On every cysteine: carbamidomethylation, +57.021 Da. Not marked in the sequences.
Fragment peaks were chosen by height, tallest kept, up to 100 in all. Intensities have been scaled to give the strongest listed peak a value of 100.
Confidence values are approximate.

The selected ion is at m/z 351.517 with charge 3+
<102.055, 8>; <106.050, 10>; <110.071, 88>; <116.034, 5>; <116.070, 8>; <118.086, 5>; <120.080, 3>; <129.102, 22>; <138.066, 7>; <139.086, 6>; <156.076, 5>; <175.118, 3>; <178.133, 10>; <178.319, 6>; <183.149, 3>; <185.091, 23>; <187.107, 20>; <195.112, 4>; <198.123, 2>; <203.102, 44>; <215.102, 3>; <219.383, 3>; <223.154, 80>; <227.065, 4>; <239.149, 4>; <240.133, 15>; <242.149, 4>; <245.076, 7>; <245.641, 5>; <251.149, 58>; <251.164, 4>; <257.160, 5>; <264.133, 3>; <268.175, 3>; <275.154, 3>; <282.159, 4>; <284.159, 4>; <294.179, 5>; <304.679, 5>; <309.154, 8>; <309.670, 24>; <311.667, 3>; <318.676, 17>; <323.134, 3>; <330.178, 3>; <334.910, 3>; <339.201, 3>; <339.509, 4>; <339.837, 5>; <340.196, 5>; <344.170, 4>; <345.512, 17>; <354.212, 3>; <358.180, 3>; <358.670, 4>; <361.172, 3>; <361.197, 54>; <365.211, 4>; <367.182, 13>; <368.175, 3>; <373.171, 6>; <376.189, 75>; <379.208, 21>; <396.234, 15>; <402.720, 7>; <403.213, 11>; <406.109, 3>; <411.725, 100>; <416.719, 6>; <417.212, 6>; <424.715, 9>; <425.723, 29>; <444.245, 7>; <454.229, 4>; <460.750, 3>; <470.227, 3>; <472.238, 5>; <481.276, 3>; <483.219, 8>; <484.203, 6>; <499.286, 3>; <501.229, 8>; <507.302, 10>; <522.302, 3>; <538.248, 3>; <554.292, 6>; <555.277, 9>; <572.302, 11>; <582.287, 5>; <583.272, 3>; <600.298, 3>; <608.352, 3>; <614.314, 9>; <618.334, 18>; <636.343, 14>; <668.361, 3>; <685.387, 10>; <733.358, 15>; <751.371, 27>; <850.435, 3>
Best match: HIQKEDVPS - 99%
Theoretical neutral mass: 1051.5298 Da
Share of listed intensity explained: 63%
Cleavages seen: 7 of 8
Protein match: Alpha-S1-casein (CSN1S1, P02662)
Location: 95-103
Protein's organism: Bos taurus
Peptide ends: one end was not made by the enzyme
Stretches of unproven order: H1-I2
Marked peaks:
immonium E	102.055
y1	106.050
immonium H	110.071
y2-H2O	185.091
int DV-CO	187.107
y2	203.102
int DV	215.102
a2	223.154
int ED-H2O	227.065
int IQ	242.149
int ED	245.076
b4-NH3 2+	245.641
b2	251.149
int QK	257.160
y3-H2O	284.159
b5-H2O 2+	309.670
b5 2+	318.676
precursor-H2O 3+	345.512
b3-H2O	361.197
b6-H2O 2+	367.182
int KED	373.171
b6 2+	376.189
b3	379.208
b7-H2O 2+	416.719
b7-NH3 2+	417.212
b7 2+	425.723
int KEDV	472.238
int IQKE	499.286
int QKED	501.229
b4	507.302
a5	608.352
b5-H2O	618.334
b5	636.343
b6-H2O	733.358
b6	751.371
b7	850.435

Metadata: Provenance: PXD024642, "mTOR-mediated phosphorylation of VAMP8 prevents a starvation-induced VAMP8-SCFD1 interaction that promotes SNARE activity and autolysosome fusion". Sample origin: Homo sapiens. Protein digestion was performed with trypsin. Instrument: LTQ Orbitrap (fragmentation by HCD).